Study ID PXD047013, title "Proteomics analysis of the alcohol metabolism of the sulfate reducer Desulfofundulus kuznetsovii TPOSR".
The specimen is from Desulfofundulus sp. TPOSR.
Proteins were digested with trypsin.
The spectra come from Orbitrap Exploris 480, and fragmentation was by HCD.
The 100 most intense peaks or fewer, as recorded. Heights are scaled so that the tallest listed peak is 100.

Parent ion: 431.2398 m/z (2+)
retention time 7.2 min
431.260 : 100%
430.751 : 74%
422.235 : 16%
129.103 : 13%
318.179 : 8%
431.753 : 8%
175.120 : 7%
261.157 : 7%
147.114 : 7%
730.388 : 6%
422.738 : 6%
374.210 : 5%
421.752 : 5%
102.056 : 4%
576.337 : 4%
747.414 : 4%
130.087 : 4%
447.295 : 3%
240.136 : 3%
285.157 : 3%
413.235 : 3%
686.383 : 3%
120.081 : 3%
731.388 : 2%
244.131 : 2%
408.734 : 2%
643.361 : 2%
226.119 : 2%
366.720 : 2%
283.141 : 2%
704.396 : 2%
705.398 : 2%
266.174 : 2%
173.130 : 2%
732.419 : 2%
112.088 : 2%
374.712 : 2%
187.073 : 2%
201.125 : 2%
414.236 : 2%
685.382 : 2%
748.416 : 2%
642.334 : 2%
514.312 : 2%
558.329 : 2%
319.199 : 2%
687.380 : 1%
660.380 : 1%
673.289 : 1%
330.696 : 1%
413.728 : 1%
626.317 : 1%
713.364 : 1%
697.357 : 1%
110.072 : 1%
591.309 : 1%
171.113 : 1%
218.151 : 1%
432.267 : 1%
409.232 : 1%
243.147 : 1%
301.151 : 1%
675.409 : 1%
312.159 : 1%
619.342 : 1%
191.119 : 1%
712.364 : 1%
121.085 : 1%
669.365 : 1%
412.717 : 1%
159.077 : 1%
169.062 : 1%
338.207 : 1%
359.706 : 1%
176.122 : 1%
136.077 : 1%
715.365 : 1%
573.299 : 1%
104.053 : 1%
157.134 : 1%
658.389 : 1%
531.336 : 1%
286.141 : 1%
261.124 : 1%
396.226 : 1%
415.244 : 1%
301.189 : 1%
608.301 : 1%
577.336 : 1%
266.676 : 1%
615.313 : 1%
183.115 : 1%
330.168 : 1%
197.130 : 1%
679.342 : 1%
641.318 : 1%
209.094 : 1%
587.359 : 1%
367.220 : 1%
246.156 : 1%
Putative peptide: EGVEKTAK
ID confidence: high, 99%
Modified residues: none
Molecular formula: C36H64N10O14
Theoretical neutral mass: 860.4603 Da
Precursor error: +5.4 ppm
Bond coverage: 7 of 7
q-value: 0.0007
Neutral mass: 860.465 Da
Order not fixed by the main ion series: none
Peak identities:
y1: 147.114
y2: 218.151
y3: 319.199
y4: 447.295
y5: 576.337
y6: 675.409
y6(2+): 338.207
y7(2+): 366.720
b2: 187.073
b3: 286.141
b7: 715.365
y1-H2O: 129.103
y1-NH3: 130.087
y2-NH3: 201.125
y3-H2O: 301.189
y5-H2O: 558.329
b2-H2O: 169.062
b6-H2O: 626.317
b7-H2O: 697.357
a1: 102.056
a2: 159.077
precursor-H2O(2+): 422.235
int GVEK: 414.236
y7(2+)+i: 367.220
precursor-H2O(2+)+i: 422.738
y5+i: 577.336